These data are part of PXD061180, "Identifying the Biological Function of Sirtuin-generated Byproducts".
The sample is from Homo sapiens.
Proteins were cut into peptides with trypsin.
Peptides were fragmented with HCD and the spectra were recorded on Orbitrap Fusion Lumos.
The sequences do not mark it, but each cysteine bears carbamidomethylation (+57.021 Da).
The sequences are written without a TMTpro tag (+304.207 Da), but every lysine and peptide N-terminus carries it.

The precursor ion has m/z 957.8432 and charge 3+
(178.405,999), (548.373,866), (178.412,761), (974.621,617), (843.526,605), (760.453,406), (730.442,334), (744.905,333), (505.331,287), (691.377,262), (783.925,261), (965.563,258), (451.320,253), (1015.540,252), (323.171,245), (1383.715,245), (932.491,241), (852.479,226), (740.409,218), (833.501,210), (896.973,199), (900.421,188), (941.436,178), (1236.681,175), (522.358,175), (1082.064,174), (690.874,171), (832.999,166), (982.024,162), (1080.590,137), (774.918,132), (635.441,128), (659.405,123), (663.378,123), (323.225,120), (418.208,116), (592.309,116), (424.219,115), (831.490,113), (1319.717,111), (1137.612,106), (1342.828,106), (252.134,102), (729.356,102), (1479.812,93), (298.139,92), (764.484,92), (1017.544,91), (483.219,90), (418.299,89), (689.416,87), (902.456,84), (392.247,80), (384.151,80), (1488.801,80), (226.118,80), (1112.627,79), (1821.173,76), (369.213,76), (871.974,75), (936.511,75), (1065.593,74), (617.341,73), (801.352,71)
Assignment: SLPSYLN[Deamidated]GVM[Oxidation]PPTQSFAPDPK
P(correct): 99%
Also possible: n/a
Molecular formula: C118[13C]14H205N25[15N]4O39S | Calculated mass: 2870.5021 Da | Backbone bonds with an ion: 14 of 20 | Protein's organism: Homo sapiens | Residues the ladder does not order: P3-S4, P11-Q14, S15-F16, P18-D19
Marked peaks:
392.247  b1
424.219  internal PPTQ
451.320  y1
505.331  b2
548.373  y2
689.416  b4
744.905  y11^2
760.453  y4
831.490  y5
852.479  b5
936.511  precursor-CH4SO^3
965.563  b6
1065.593  y7
1080.590  b7
1137.612  b8
1236.681  b9
1319.717  b10-CH4SO
1383.715  b10
1488.801  y11